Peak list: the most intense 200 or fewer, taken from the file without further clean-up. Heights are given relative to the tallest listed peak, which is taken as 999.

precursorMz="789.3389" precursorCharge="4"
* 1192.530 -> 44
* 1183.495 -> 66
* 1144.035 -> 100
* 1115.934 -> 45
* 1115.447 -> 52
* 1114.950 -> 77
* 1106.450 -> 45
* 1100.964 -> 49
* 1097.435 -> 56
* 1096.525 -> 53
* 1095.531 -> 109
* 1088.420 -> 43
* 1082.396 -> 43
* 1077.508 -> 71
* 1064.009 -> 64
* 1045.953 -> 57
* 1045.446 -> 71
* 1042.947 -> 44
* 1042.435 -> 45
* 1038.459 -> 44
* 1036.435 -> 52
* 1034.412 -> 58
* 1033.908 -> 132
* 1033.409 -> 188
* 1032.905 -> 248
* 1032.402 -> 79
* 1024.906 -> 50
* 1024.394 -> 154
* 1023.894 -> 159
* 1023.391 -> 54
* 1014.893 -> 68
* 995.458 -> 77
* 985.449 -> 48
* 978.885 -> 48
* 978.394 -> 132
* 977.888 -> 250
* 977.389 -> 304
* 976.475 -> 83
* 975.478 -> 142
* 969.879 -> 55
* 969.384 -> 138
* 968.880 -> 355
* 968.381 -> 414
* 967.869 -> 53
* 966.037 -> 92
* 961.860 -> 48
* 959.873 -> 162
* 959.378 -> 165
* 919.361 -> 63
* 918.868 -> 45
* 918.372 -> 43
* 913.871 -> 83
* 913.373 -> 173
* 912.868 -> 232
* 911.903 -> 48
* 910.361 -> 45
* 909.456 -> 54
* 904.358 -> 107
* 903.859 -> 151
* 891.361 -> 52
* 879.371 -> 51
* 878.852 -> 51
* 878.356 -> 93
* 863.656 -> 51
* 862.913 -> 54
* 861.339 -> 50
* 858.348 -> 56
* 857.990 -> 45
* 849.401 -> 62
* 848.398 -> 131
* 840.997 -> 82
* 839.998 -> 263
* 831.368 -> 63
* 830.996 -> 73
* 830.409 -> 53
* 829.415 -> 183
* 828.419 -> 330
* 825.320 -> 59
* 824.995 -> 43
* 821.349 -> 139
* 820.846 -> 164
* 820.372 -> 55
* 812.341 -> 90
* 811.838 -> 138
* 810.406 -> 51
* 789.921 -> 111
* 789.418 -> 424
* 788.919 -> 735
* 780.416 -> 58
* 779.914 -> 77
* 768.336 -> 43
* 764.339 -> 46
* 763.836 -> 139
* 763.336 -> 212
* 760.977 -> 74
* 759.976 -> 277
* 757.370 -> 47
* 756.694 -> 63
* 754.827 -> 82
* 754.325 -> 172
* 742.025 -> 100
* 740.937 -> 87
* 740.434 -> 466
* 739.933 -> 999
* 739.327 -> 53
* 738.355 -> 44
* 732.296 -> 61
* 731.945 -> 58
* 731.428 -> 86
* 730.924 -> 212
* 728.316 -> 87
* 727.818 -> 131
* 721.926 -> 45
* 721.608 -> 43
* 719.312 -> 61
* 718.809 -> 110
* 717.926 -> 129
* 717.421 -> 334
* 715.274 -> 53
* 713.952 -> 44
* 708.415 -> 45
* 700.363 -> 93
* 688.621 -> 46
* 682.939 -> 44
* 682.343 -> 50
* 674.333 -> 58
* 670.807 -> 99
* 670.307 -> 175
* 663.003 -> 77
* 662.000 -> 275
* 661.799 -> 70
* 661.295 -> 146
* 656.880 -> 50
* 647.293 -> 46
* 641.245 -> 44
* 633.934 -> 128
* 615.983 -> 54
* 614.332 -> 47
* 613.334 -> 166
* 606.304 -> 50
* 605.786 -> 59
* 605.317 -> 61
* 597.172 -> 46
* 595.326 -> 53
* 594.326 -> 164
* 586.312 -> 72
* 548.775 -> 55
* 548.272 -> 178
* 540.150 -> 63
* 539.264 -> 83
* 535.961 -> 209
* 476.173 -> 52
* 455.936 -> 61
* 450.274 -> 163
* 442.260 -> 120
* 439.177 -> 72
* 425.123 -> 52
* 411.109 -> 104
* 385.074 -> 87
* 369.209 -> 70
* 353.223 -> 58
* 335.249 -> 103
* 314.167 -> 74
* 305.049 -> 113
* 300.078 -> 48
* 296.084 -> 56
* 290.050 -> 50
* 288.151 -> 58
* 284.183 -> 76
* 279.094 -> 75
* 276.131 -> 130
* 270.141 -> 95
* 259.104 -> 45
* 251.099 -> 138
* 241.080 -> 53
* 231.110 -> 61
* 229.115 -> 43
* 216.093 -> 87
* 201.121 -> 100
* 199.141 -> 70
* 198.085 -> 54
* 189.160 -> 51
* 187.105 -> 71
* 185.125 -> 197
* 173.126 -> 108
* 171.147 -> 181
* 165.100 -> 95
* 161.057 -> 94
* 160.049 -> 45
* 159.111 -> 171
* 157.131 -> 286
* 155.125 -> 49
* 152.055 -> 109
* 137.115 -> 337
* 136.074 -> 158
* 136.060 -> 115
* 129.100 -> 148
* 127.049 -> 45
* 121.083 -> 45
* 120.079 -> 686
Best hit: K[+8.0142]VVDYSQFQES[+79.9663]DDADEDYGR[+10.0083]DSGPPTK[+8.0142], 0.99
Mods: a heavy SILAC label on K1, phosphorylation on S11, a heavy SILAC label on R20 and a heavy SILAC label on K27; Molecular formula: C111[13C]18H191N26[15N]8O55P; Share of listed intensity explained: 29%; Protein: Nuclear ubiquitous casein and cyclin-dependent kinase substrate 1 (NUCKS1, Q9H1E3); Protein positions: 9-35; Precursor neutral mass: 3153.326 Da; Order not shown by the fragments: K1-V3, Q9-E10, Y18-D21, S22-P24, P25-T26
Peaks accounted for:
y1-H2O	137.115
b7	828.419
y18-H3PO4^2	977.389
y18-H3PO4^2 isotope	977.888
y17-H3PO4^2	912.868
y14^2	763.336
b7 isotope	829.415
y10^2	548.272
y12^2	670.307
y17-H3PO4^2 isotope	913.373
y14-H2O^2	754.325
b5	613.334
y6	594.326
y15^2	820.846
b4	450.274
immonium Y	136.074
y12-H2O^2	661.295
b8	975.478
y14^2 isotope	763.836
y15^2 isotope	821.349
y15-H2O^2	811.838
y18-H3PO4^2 2nd isotope	978.394
y13^2	727.818
y13-H2O^2	718.809
y10	1095.531
b3	335.249
y12^2 isotope	670.807
y16^2	878.356
b6	700.363
y15-H2O^2 isotope	812.341
y13^2 isotope	728.316
b8 isotope	976.475
y17-H3PO4^2 2nd isotope	913.871
y10-H2O^2	539.264
y14-H2O^2 isotope	754.827
y20-H3PO4^2	1114.950
int VVD	314.167
y12-H2O^2 isotope	661.799
y13-H2O^2 isotope	719.312
y11^2	605.786
y3	353.223
y10^2 isotope	548.775
b7 2nd isotope	830.409
y6 isotope	595.326
y10 isotope	1096.525
y20-H3PO4^2 isotope	1115.447
b7-H2O	810.406
y16^2 isotope	878.852
y1	155.125
y18-H3PO4^2 3rd isotope	978.885
y17^2	961.860
b5 isotope	614.332
y14^2 2nd isotope	764.339
y20-H3PO4^2 2nd isotope	1115.934

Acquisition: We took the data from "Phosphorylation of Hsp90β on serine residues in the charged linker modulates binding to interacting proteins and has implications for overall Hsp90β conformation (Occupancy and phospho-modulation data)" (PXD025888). The sample was sourced from Homo sapiens. The data come from Orbitrap Fusion.